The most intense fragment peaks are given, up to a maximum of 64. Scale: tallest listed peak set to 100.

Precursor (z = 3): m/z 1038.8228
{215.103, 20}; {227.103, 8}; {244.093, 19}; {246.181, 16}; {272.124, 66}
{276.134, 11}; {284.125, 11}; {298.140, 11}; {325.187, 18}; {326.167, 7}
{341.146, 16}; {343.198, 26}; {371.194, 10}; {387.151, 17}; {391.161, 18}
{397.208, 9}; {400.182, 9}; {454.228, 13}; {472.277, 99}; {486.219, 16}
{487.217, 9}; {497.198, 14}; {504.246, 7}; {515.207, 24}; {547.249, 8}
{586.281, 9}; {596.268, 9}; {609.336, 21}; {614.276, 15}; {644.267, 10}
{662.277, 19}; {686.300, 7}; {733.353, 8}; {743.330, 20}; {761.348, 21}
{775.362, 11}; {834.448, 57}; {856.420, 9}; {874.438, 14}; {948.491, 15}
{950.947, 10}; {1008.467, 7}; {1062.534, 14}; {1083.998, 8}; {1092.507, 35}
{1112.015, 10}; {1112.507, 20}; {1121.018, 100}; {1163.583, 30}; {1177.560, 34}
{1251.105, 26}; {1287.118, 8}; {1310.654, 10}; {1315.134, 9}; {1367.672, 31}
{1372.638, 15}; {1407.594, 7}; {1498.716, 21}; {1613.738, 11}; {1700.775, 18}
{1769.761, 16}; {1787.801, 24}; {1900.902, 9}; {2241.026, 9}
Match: VDGVDGAFIGPADLSSDMGFTNNPQHPEVK - 99%
Modifications: none; Chemical formula: C135H204N36O47S; Monoisotopic mass: 3113.4400 Da; Explained intensity: 85%; Species: Photorhabdus laumondii; Neutral mass: 3113.447 Da; Residues the ladder does not order: V1-D2, G6-A7, P11-A12, P24-Q25, P27-E28, V29-K30
Peak assignments: 1121.02 (y21(2+)), 472.28 (y4), 272.12 (b3), 834.45 (y7), 1092.51 (y20(2+)), 1177.56 (y22(2+)), 1367.67 (y12), 1163.58 (y10), 343.20 (a4), 1251.11 (y23(2+)), 1787.80 (y16), 761.35 (b8), 1498.72 (y13), 609.34 (y5), 215.10 (b2), 743.33 (b8-H2O), 1112.51 (y21-NH3(2+)), 244.09 (DGA internal), 391.16 (DGAF internal), 1700.78 (y15), 387.15 (DGVD internal), 486.22 (b5), 246.18 (y2), 341.15 (GPAD internal), 614.28 (b7), 948.49 (y8), 1372.64 (y26(2+)), 1062.53 (y9), 874.44 (b9), 284.13 (PAD internal), 276.13 (GAF internal), 1613.74 (y14), 1310.65 (y11), 371.19 (b4), 1112.02 (y21-H2O(2+)), 950.95 (y17(2+)), 487.22 (b5+i), 856.42 (b9-H2O), 596.27 (b7-H2O), 1315.13 (y25(2+)), 2241.03 (y21), 586.28 (a7), 1900.90 (y17), 397.21 (PADL internal), 1084.00 (y20-NH3(2+)), 227.10 (PE internal), 733.35 (a8), 326.17 (PEV internal), 1008.47 (y18(2+))

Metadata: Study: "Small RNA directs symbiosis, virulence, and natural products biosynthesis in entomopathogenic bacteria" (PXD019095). Sampled organism(s): Photorhabdus laumondii. The peptides result from digestion with trypsin. Instrument: Q Exactive.